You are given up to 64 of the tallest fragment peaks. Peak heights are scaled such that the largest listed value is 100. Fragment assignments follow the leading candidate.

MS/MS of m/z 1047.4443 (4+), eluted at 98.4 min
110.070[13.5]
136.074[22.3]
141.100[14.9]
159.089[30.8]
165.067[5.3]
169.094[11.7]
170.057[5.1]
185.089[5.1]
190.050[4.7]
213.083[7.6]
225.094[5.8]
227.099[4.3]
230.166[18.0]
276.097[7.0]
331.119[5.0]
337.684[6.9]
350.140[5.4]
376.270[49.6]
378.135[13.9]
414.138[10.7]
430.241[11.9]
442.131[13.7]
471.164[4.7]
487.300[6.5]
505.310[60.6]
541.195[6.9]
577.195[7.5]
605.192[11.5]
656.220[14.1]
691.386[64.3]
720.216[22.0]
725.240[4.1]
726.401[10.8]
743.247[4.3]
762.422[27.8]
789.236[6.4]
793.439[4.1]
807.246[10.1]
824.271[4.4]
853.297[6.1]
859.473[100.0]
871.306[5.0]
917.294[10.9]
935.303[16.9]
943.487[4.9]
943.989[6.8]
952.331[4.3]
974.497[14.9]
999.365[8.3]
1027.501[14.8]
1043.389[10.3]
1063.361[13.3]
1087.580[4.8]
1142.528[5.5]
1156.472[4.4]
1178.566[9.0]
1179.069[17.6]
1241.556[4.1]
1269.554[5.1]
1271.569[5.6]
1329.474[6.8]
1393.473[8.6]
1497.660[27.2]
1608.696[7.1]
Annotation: 110.070 (imm(H)) | 136.074 (imm(Y)) | 141.100 (internal PA-CO) | 159.089 (imm(W)) | 169.094 (internal PA) | 185.089 (internal DP-CO) | 190.050 (b1) | 213.083 (internal DP) | 227.099 (internal PE) | 230.166 (intact tag) | 276.097 (internal M[Oxidation]Q) | 331.119 (internal DSQ) | 337.684 (y3-NH3++) | 376.270 (y1) | 378.135 (b3-CH4SO) | 414.138 (a3) | 430.241 (y5++) | 442.131 (b3) | 471.164 (internal PEED) | 487.300 (y2-H2O) | 505.310 (y2) | 541.195 (b4-CH4SO) | 577.195 (a4) | 605.192 (b4) | 656.220 (b5-CH4SO) | 691.386 (y3) | 720.216 (b5) | 743.247 (b6-CH4SO) | 762.422 (y4) | 789.236 (b6-H2O) | 807.246 (b6) | 859.473 (y5) | 871.306 (b7-CH4SO) | 917.294 (b7-H2O) | 935.303 (b7) | 943.487 (y13++) | 943.989 (y13++ isotope) | 974.497 (y6) | 999.365 (b8-CH4SO) | 1063.361 (b8) | 1087.580 (y7) | 1178.566 (y17++) | 1179.069 (y17++ isotope) | 1329.474 (b11-CH4SO) | 1393.473 (b11)
Call: [Acetyl]-M[Oxidation]DHYDSQQTNDYM[Oxidation]QPEEDWDRDLLLDPAWEK[TMT6plex] 99%
Mass error: -13.5 ppm
Explained intensity: 84%
Cleavages seen: 17 of 30
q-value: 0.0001
Species: Mus musculus

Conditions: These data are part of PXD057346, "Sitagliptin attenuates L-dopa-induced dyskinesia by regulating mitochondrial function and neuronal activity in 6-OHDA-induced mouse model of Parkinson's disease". Sample species: Mus musculus. Sample conditions: run type: fraction series; material: striatum; mixed conditions: vehicle + L-dopa and sitagliptin + L-dopa; fraction: fraction 01. Proteins were digested with trypsin. How were the spectra acquired? On Orbitrap Exploris 240, using HCD.